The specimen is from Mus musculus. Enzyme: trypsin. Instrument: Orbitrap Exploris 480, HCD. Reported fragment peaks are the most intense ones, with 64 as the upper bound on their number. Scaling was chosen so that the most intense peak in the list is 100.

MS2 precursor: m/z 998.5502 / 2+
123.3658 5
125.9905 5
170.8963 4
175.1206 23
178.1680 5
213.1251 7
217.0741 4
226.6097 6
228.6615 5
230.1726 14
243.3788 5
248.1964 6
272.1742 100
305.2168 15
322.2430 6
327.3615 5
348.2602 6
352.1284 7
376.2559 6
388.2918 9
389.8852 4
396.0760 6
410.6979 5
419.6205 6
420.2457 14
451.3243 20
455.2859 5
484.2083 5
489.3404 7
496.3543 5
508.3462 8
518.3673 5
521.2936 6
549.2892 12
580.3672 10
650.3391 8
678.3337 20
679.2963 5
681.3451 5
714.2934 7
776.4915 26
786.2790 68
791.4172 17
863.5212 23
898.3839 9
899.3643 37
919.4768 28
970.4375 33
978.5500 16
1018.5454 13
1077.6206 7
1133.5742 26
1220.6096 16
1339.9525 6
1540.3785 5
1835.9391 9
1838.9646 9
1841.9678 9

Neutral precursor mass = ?
The neutral mass is 1995.086 Da, from (m/z − 1.00728) × 2.

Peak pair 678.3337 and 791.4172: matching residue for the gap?
Peak-to-peak difference 113.0835; matches leucine or isoleucine (L/I), residue mass 113.0841.

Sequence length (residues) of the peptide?
A total of 12 residues.

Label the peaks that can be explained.
305.2168 (tag ion); 420.2457 (b1); 451.3243 (y1); 521.2936 (a2); 549.2892 (b2); 580.3672 (y2); 650.3391 (a3); 678.3337 (b3); 776.4915 (y4); 791.4172 (b4); 863.5212 (y5); 919.4768 (b5); 978.5500 (y6); 1018.5454 (b6); 1077.6206 (y7); 1133.5742 (b7); 1220.6096 (b8)

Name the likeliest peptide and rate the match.
(+304.21)-DEELQVDSPVEK(+304.21) (firm)

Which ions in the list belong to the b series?
b1, b2, b3, b4, b5, b6, b7 and b8.

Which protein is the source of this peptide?
Arf-GAP with Rho-GAP domain, ANK repeat and PH domain-containing protein 2 (Arap2, Q8BZ05), residues 772 to 783.